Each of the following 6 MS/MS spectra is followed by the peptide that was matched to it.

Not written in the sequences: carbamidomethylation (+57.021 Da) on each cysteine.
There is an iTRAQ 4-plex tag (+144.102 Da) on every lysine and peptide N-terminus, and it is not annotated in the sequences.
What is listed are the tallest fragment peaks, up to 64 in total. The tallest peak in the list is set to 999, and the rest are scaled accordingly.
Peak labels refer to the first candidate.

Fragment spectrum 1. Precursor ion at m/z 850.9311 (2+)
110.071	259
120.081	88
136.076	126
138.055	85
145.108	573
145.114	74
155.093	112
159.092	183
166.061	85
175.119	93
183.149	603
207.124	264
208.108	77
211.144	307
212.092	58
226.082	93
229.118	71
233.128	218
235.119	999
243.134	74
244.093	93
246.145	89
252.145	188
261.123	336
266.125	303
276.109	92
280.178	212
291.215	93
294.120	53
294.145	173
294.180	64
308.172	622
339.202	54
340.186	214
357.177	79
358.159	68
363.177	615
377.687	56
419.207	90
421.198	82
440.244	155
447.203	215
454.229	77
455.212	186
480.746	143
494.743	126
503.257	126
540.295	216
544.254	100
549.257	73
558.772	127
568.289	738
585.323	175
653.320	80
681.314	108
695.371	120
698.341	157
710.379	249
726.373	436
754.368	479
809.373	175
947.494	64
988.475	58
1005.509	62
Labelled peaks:
| m/z | ion |
|---|---|
| 246.145 | y2 |
| 585.323 | y5 |
| 947.494 | y8 |
| 308.172 | b1 |
| 568.289 | b3 |
| 754.368 | b4 |
| 988.475 | b6 |
| 494.743 | b6^2 |
| 558.772 | b7^2 |
| 229.118 | y2-17 |
| 357.177 | y3-18 |
| 358.159 | y3-17 |
| 695.371 | y6-18 |
| 280.178 | a1 |
| 540.295 | a3 |
| 726.373 | a4 |
| 339.202 | QPI internal |
| 340.186 | PIE internal |
| 363.177 | PHQ internal |
| 421.198 | WPH internal |
| 447.203 | PYW internal |
| 454.229 | PIEN internal |
| 544.254 | PYWP internal |
| 549.257 | WPHQ internal |
| 681.314 | PYWPH internal |
| 809.373 | PYWPHQ internal |
| 110.071 | immonium H |
| 136.076 | immonium Y |
| 159.092 | immonium W |
| 145.108 | cleaved tag |
Rank 1: YPYWPHQPIENL
Probability: 0.99
Modified residues: only the fixed ones; Neutral mass: 1699.848 Da

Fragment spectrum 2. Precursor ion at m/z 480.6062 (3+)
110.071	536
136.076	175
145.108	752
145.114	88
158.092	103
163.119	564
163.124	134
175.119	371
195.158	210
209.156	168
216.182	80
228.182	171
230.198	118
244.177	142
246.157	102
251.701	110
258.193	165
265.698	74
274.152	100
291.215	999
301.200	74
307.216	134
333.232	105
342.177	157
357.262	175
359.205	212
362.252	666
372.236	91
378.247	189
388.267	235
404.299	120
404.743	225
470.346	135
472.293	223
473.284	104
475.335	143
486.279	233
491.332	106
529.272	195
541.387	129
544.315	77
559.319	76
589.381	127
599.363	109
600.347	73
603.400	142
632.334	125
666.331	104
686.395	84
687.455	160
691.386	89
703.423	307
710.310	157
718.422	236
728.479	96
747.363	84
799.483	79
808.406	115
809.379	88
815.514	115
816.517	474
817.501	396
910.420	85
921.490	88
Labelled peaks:
| m/z | ion |
|---|---|
| 175.119 | y1 |
| 632.334 | y5 |
| 747.363 | y6 |
| 910.420 | y7 |
| 209.156 | b1^2 |
| 265.698 | b2^2 |
| 404.743 | b4^2 |
| 158.092 | y1-17 |
| 136.076 | immonium Y |
| 145.108 | cleaved tag |
Rank 1: KIYDVEQTR
Probability: 0.90
Modified residues: only the fixed ones; Neutral mass: 1438.797 Da

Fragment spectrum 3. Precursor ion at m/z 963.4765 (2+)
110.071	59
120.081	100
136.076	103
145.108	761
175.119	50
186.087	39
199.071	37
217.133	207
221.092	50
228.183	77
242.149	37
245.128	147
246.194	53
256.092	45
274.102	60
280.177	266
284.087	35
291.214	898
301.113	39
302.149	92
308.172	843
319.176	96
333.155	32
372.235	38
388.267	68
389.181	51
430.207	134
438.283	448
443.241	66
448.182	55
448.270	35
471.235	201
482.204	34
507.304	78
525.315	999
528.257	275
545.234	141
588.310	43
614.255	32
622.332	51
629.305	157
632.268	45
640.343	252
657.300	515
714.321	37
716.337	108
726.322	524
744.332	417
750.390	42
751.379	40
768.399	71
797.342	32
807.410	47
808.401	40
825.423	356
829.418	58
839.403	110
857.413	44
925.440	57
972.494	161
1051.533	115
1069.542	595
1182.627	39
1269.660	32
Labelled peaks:
| m/z | ion |
|---|---|
| 291.214 | y1 |
| 438.283 | y2 |
| 525.315 | y3 |
| 640.343 | y4 |
| 768.399 | y5 |
| 825.423 | y6 |
| 972.494 | y7 |
| 1069.542 | y8 |
| 1182.627 | y9 |
| 1269.660 | y10 |
| 308.172 | b1 |
| 471.235 | b2 |
| 528.257 | b3 |
| 657.300 | b4 |
| 744.332 | b5 |
| 857.413 | b6 |
| 507.304 | y3-18 |
| 622.332 | y4-18 |
| 750.390 | y5-18 |
| 751.379 | y5-17 |
| 807.410 | y6-18 |
| 808.401 | y6-17 |
| 1051.533 | y8-18 |
| 726.322 | b5-18 |
| 839.403 | b6-18 |
| 280.177 | a1 |
| 443.241 | a2 |
| 629.305 | a4 |
| 716.337 | a5 |
| 829.418 | a6 |
| 186.087 | GQ internal |
| 217.133 | PF-28 internal |
| 221.092 | YG internal |
| 245.128 | PF internal |
| 256.092 | GES-18 internal |
| 274.102 | GES internal |
| 301.113 | GQD internal |
| 302.149 | PFG internal |
| 333.155 | FGQ internal |
| 430.207 | PFGQ internal |
| 448.182 | FGQD internal |
| 545.234 | PFGQD internal |
| 632.268 | PFGQDS internal |
| 120.081 | immonium F |
| 136.076 | immonium Y |
| 145.108 | cleaved tag |
Rank 1: YYGESLPFGQDSFK
Probability: 0.99
Modified residues: only the fixed ones; Neutral mass: 1924.938 Da

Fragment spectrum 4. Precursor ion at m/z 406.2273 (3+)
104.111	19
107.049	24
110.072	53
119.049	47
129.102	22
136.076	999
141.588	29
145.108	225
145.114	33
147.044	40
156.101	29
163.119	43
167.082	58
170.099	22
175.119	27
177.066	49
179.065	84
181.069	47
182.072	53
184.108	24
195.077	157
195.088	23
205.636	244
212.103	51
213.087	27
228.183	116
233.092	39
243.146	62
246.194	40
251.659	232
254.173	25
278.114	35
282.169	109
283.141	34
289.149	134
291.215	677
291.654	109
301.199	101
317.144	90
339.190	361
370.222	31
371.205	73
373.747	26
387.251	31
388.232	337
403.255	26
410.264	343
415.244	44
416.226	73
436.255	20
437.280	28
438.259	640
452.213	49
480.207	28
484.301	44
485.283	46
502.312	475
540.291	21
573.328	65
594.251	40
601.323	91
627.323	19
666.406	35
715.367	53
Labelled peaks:
| m/z | ion |
|---|---|
| 291.215 | y1 |
| 502.312 | y3 |
| 251.659 | y3^2 |
| 282.169 | b1 |
| 141.588 | b1^2 |
| 339.190 | b2 |
| 170.099 | b2^2 |
| 438.259 | b3 |
| 601.323 | b4 |
| 715.367 | b5 |
| 387.251 | y2-18 |
| 388.232 | y2-17 |
| 484.301 | y3-18 |
| 485.283 | y3-17 |
| 243.146 | y3-17^2 |
| 254.173 | a1 |
| 410.264 | a3 |
| 573.328 | a4 |
| 184.108 | NP-28 internal |
| 212.103 | NP internal |
| 278.114 | YN internal |
| 110.072 | immonium H |
| 136.076 | immonium Y |
| 145.108 | cleaved tag |
Rank 1: HGVYNPNK
Probability: 0.99
Modified residues: only the fixed ones; Neutral mass: 1215.660 Da

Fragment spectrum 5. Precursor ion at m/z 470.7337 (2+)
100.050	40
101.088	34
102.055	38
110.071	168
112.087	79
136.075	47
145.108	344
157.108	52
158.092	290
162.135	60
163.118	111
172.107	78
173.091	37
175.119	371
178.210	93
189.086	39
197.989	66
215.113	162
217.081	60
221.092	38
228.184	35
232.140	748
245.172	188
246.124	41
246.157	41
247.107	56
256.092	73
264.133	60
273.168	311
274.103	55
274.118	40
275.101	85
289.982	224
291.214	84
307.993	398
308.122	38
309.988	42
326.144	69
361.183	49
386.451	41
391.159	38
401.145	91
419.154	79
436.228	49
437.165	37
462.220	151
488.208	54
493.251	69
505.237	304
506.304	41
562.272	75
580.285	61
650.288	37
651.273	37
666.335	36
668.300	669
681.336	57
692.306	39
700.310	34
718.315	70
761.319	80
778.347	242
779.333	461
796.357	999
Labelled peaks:
| m/z | ion |
|---|---|
| 175.119 | y1 |
| 232.140 | y2 |
| 361.183 | y3 |
| 505.237 | y5 |
| 668.300 | y6 |
| 273.168 | b1 |
| 436.228 | b2 |
| 493.251 | b3 |
| 580.285 | b4 |
| 157.108 | y1-18 |
| 158.092 | y1-17 |
| 215.113 | y2-17 |
| 488.208 | y5-17 |
| 650.288 | y6-18 |
| 651.273 | y6-17 |
| 326.144 | y6-17^2 |
| 562.272 | b4-18 |
| 692.306 | b5-17 |
| 245.172 | a1 |
| 462.220 | precursor-17^2 |
| 189.086 | SE-28 internal |
| 217.081 | SE internal |
| 221.092 | YG internal |
| 256.092 | GSE-18 internal |
| 274.103 | GSE internal |
| 308.122 | YGS internal |
| 437.165 | YGSE internal |
| 102.055 | immonium E |
| 112.087 | immonium R-17 |
| 136.075 | immonium Y |
| 145.108 | cleaved tag |
Rank 1: QYGSEGR
Probability: 0.99
Modified residues: only the fixed ones; Neutral mass: 939.453 Da

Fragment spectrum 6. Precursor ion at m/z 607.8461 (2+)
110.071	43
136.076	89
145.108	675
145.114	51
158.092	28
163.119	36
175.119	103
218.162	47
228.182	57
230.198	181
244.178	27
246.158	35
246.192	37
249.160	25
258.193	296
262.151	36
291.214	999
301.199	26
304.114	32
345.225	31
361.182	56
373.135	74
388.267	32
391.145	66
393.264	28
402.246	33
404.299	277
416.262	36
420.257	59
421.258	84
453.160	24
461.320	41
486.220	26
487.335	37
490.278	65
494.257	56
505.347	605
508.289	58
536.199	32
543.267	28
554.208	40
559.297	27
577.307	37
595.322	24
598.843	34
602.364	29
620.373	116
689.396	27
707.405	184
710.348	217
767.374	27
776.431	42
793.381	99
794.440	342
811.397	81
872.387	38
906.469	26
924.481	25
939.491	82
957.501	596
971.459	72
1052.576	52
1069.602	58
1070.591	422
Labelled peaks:
| m/z | ion |
|---|---|
| 291.214 | y1 |
| 404.299 | y2 |
| 505.347 | y3 |
| 620.373 | y4 |
| 707.405 | y5 |
| 794.440 | y6 |
| 957.501 | y7 |
| 258.193 | b1 |
| 421.258 | b2 |
| 508.289 | b3 |
| 595.322 | b4 |
| 710.348 | b5 |
| 811.397 | b6 |
| 924.481 | b7 |
| 487.335 | y3-18 |
| 602.364 | y4-18 |
| 689.396 | y5-18 |
| 776.431 | y6-18 |
| 939.491 | y7-18 |
| 490.278 | b3-18 |
| 577.307 | b4-18 |
| 793.381 | b6-18 |
| 906.469 | b7-18 |
| 230.198 | a1 |
| 393.264 | a2 |
| 598.843 | precursor-18^2 |
| 304.114 | SDT internal |
| 391.145 | SSDT internal |
| 453.160 | YSSD internal |
| 136.076 | immonium Y |
| 145.108 | cleaved tag |
Rank 1: IYSSDTIK
Probability: 0.99
Modified residues: only the fixed ones; Neutral mass: 1213.678 Da

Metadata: The sample comes from Mus musculus. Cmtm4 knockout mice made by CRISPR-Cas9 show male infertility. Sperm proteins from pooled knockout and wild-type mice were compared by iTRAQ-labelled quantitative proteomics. Sample details: material: sperm; itraq mix: Cmtm4 knockout and wild type. Proteolytic enzyme: trypsin. Instrument = Q Exactive.